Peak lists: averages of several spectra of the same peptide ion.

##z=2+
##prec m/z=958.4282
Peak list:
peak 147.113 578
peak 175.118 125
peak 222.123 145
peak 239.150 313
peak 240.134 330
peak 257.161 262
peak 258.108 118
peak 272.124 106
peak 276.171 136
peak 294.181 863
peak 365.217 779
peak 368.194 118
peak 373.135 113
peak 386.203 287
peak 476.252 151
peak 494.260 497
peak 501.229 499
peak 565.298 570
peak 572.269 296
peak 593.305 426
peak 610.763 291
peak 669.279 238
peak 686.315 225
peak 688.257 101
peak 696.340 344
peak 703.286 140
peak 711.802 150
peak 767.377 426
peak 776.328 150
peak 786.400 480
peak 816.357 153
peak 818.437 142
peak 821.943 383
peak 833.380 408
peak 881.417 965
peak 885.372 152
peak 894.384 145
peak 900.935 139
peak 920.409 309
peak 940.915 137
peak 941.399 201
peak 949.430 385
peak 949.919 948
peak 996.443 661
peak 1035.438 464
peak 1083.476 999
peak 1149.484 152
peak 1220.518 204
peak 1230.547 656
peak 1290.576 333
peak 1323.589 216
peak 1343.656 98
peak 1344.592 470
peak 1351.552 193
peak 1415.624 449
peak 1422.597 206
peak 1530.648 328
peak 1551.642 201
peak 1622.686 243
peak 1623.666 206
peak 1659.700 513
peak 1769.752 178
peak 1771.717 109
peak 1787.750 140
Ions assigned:
ion	m/z
y10	1083.476
y8	881.417
p-NH3^2+	949.919
y2	294.181
y3	365.217
y9	996.443
y11	1230.547
y1	147.113
y5	565.298
y15	1659.700
b4	501.229
y4	494.260
y12	1344.592
b9	1035.438
y13	1415.624
y7	767.377
b7	833.380
p-H2O^2+	949.430
y6	696.340
b2-NH3	240.134
y14	1530.648
b2-H2O	239.150
b8	920.409
b5	572.269
b11^2+	610.763
b3	386.203
b2	257.161
b15	1622.686
b6-NH3	669.279
b6	686.315
b13	1422.597
b15 13C	1623.666
b11	1220.518
b14	1551.642
b12	1351.552
b16	1769.752
b7-NH3	816.357
b16^2+	885.372
b10	1149.484
y4-H2O	476.252
b13^2+	711.802
b14^2+	776.328
y16^2+	894.384
y16	1787.750
b13-NH3^2+	703.286
y2-H2O	276.171
internal-QE	258.108
b3-H2O	368.194
internal-QED	373.135
internal-AEA	272.124
Sequence: KQEDANFSN[+0.9840]NAMAEAFK (strong, 90%); alternatively KQEDANFSNN[+0.9840]AMAEAFK (very weak, 10%)
PTMs: deamidation on N9; Formula: C81H122N22O30S

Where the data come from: Organism of origin: Escherichia coli. Fragmentation = HCD.